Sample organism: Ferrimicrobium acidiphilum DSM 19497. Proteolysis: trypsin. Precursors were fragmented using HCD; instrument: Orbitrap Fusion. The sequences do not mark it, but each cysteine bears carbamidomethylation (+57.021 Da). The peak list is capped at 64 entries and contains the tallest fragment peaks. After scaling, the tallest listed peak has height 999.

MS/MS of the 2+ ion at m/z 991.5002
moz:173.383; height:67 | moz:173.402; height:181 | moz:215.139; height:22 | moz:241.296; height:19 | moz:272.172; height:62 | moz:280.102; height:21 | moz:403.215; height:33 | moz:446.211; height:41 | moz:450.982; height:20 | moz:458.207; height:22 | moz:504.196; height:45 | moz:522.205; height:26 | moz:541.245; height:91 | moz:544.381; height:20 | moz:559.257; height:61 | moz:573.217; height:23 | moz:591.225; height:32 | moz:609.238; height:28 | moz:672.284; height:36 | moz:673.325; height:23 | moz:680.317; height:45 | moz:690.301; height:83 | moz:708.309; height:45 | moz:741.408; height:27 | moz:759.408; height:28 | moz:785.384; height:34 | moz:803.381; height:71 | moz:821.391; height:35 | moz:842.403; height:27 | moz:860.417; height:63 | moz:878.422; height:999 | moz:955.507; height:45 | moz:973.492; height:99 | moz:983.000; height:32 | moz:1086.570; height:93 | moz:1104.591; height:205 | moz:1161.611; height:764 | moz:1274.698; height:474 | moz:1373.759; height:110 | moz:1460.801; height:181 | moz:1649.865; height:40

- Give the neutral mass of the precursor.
  Evaluating 2 × (m/z − 1.00728) gives 1980.986 Da.

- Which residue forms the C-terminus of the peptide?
  Residue: arginine (R).

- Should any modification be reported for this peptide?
  No, nothing to report.

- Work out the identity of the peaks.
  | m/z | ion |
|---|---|
| 272.172 | y(2) |
| 403.215 | y(3) |
| 680.317 | y(6) |
| 1161.611 | y(11) |
| 1274.698 | y(12) |
| 1373.759 | y(13) |
| 1460.801 | y(14) |
| 522.205 | b(5) |
| 609.238 | b(6) |
| 708.309 | b(7) |
| 821.391 | b(8) |
| 878.422 | b(9) |
| 1104.591 | b(11) |
| 504.196 | b(5)-H2O |
| 591.225 | b(6)-H2O |
| 690.301 | b(7)-H2O |
| 803.381 | b(8)-H2O |
| 860.417 | b(9)-H2O |
| 973.492 | b(10)-H2O |
| 1086.570 | b(11)-H2O |
| 983.000 | precursor-NH3++ |

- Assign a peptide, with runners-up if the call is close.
  1) TMTGMSVLGLLPTGGYMPR [99%]

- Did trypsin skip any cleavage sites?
  There are none.

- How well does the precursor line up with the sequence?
  That is an error of +1.2 ppm, since the calculated m/z is 991.4990.